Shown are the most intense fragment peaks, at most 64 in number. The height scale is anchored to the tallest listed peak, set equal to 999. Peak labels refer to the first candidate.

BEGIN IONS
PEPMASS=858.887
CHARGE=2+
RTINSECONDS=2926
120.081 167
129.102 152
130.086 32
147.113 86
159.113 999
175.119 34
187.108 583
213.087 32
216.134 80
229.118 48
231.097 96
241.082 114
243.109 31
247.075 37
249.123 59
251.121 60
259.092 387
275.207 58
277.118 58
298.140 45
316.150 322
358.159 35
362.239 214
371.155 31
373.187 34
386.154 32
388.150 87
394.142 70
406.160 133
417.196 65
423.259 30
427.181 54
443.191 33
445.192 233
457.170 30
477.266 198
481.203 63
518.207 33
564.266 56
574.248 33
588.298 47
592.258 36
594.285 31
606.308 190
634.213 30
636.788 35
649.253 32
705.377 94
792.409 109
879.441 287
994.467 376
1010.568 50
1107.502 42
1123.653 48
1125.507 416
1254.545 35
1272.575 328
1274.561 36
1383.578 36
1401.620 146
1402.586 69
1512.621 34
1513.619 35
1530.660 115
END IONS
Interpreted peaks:
mz,ion
147.113,y1 +K
275.207,y2 +K
362.239,y3 +S
477.266,y4 +D
606.308,y5 +E
705.377,y6 +V
792.409,y7 +S
879.441,y8 +S
994.467,y9 +D
1125.507,y10 +M
1272.575,y11 +F
636.788,y11++
1401.620,y12 +E
1530.660,y13 +E
187.108,b2 +SV
316.150,b3 +E
445.192,b4 +E
592.258,b5 +F
129.102,y1-H2O
130.086,y1-NH3
588.298,y5-H2O
1107.502,y10-H2O
298.140,b3-H2O
427.181,b4-H2O
574.248,b5-H2O
159.113,a2
417.196,a4
564.266,a5
216.134,int(SK)
229.118,int(VE)
231.097,int(EE-CO)
241.082,int(EE-H2O)
247.075,int(MD)
249.123,int(EF-CO)
259.092,int(EE)
277.118,int(EF)
358.159,int(VEE)
388.150,int(EEF-H2O)
394.142,int(FMD)
406.160,int(EEF)
120.081,Imm-F
Proposed peptides:
  SVEEFMDSSVEDSKK [0.99]
Modifications: none
Elemental formula: C71H113N17O30S
Calculated monoisotopic mass: 1715.7560 Da
Bonds covered: 13 of 14
Measured neutral mass: 1715.759 Da
Order not shown by the fragments: S1-V2

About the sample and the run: Species of origin: Homo sapiens. Experimental condition: clinical group: histologically normal; time: adult; material: B cells; extract: basic reversed-phase peptide fractionation; method: basic reversed-phase fractionation, LTQ Orbitrap Elite; fraction: 20. Digestion: trypsin. Acquired with HCD fragmentation.